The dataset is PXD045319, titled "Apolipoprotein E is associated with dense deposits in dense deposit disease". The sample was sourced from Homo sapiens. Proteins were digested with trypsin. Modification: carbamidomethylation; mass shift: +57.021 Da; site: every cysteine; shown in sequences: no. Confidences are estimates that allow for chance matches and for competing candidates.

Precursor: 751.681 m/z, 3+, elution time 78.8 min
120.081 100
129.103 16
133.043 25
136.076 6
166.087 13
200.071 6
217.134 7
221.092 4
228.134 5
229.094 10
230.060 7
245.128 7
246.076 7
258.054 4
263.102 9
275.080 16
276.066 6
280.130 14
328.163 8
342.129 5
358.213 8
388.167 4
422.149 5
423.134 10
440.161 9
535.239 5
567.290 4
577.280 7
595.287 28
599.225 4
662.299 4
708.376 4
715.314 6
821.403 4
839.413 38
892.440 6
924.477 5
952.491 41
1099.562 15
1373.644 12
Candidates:
1. KFSTMPFLFCNINNVCNF	high, 90%
PTMs: only the fixed ones | Formula: C102H149N25O27S3 | Monoisotopic mass: 2252.0217 Da | Cleavages seen: 8 of 17 | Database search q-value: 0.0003 | Cleavage: one end was not made by the enzyme | Residues whose order the peaks leave open: K1-M5, P6-F7, C10-N11, I12-V15
What each peak is: {"120.081": "Imm-F", "133.043": "Imm-C(cam)", "166.087": "y1", "217.134": "int. PF-CO", "228.134": "int. NI", "229.094": "int. NN", "245.128": "int. PF", "263.102": "y2-NH3", "275.080": "int. CN", "280.130": "y2", "328.163": "int. NNV", "358.213": "int. PFL", "388.167": "int. CNI", "422.149": "y3-H2O", "423.134": "y3-NH3", "440.161": "y3", "577.280": "b5-H2O", "595.287": "b5", "821.403": "b7-H2O", "839.413": "b7", "952.491": "b8", "1099.562": "b9", "1373.644": "b11"}